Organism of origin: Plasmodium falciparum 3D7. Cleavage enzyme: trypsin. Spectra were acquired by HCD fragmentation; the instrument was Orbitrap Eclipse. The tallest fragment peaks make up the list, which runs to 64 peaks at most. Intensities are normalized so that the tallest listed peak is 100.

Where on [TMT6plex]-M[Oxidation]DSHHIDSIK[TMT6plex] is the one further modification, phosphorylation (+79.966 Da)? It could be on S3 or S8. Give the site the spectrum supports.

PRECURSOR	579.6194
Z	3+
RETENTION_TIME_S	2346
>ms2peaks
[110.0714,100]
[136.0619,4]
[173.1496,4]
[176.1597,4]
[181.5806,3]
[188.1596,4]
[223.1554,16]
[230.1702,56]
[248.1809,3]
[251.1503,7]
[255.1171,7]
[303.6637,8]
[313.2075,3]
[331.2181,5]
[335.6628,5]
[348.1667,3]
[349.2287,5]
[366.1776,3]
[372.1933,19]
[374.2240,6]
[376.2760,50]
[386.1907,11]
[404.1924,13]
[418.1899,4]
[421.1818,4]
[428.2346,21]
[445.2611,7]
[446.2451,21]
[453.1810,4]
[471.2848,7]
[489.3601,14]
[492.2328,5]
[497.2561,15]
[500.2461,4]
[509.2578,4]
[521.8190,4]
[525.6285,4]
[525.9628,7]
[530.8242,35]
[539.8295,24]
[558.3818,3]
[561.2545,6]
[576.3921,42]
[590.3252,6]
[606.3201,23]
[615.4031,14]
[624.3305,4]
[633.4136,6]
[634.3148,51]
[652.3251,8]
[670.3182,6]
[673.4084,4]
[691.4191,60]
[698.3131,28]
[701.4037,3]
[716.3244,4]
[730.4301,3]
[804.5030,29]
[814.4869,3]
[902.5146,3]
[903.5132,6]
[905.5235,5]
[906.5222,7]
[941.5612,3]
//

Compatible with y3 at 576.3921, y4 at 691.4191 and y5 at 804.5030: S3. Not compatible: S8. The answer is S3, corresponding to [TMT6plex]-M[Oxidation]DS[Phospho]HHIDSIK[TMT6plex].

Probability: 99%
Fragment ions: [(110.0714, "imm. H"), (223.1554, "internal-HI-CO"), (230.1702, "cleaved tag"), (251.1503, "internal-HI"), (366.1776, "internal-HID"), (376.2760, "y1"), (418.1899, "b5-H3PO4²⁺"), (428.2346, "b2-CH4SO"), (471.2848, "y6²⁺"), (489.3601, "y2"), (492.2328, "b2"), (558.3818, "y3-H2O"), (561.2545, "b3-H3PO4"), (576.3921, "y3"), (673.4084, "y4-H2O"), (691.4191, "y4"), (698.3131, "b4-H3PO4"), (804.5030, "y5"), (941.5612, "y6")]